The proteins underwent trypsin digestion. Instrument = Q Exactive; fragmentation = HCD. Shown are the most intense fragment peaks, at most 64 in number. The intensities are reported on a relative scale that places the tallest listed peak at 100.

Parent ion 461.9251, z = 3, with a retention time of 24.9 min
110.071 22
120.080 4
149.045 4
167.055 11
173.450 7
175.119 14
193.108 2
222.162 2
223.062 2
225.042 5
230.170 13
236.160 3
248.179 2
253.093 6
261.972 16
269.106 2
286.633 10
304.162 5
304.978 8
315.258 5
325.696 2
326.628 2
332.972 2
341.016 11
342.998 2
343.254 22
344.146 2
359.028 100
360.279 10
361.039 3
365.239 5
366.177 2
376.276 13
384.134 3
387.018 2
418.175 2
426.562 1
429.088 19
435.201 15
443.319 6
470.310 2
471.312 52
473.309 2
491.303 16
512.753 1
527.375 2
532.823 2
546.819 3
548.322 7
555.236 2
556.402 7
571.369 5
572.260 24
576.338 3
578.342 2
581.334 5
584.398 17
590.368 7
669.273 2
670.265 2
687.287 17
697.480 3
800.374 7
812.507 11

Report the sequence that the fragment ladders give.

The neutral mass of the precursor (m/z 461.9251, 3+) is 1382.753 Da.

y ladder from the C-terminus, baseline water + proton = 19.018:
y1 175.119: +156.101 = R
y2 304.162: +129.043 = E
y3 435.201: +131.039 = M
y4 572.260: +137.059 = H
y5 687.287: +115.027 = D
y6 800.374: +113.087 = L/I
How far from the last y ion to MH+? 583.39 = residues not identified by this step

In the b series, reading runs from the N-terminus and begins at a proton (1.007):
b1 343.254: +342.247 = L/I with the terminal +229.16
b2 471.312: +128.058 = Q
b3 584.398: +113.086 = L/I
b4 697.480: +113.082 = L/I
b5 812.507: +115.027 = D

Peptide matched to the spectrum: (+229.16)-LQILDHMER, computed mass 1382.754 Da. Caveat: nothing in these steps tells L from I.

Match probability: 99%
Fragment ions:
ion	m/z
y1	175.119
y2	304.162
y3	435.201
y4	572.260
y4++	286.633
y5	687.287
y5++	344.146
y6	800.374
b1	343.254
b2	471.312
b3	584.398
b4	697.480
b5	812.507
y3-NH3	418.175
y4-NH3	555.236
y5-H2O	669.273
y5-NH3	670.265
a1	315.258
a2	443.319
a3	556.402
internal-DH	253.093
internal-HM	269.106
internal-LDH	366.177
internal-DHM	384.134
immonium H	110.071
whole tag	230.170